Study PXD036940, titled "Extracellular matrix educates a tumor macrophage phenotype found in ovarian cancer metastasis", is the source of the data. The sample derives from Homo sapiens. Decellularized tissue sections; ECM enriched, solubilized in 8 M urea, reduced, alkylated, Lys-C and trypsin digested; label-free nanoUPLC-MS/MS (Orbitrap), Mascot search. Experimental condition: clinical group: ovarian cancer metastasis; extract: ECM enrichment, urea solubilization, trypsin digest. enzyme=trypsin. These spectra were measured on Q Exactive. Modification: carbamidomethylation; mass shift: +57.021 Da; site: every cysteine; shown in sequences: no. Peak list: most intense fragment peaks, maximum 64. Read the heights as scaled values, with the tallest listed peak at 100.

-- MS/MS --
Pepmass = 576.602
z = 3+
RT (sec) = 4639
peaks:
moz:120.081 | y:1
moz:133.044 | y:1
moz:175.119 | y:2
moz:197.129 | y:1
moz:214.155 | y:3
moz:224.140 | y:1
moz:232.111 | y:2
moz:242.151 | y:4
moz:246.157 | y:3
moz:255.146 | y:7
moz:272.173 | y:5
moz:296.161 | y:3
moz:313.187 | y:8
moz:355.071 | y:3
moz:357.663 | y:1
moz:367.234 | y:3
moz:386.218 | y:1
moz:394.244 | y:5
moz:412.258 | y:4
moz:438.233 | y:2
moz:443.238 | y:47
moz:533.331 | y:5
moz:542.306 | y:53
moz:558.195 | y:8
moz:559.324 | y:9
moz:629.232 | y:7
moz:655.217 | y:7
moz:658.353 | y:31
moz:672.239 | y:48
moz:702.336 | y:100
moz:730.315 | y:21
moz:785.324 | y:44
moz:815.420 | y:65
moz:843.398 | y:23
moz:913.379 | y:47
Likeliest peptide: (carb)-DFDHNLQLCVGNPR (confidence 85%)
Calculated monoisotopic mass: 1726.7846 Da | Intensity explained: 77% | Cleavages seen: 10 of 13 | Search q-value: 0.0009 | Source protein: Chymase (CMA1, P23946) | Location: 180-193 | Organism: Homo sapiens | Stretches of unproven order: D1-H4
Interpreted peaks: 175.119 = y1, 272.173 = y2, 386.218 = y3, 443.238 = y4, 542.306 = y5, 702.336 = y6, 815.420 = y7, 558.195 = b4, 672.239 = b5, 785.324 = b6, 913.379 = b7, 255.146 = y2-NH3, 655.217 = b5-NH3, 214.155 = int LQ-CO, 242.151 = int LQ, 120.081 = F immonium, 133.044 = C(cam) immonium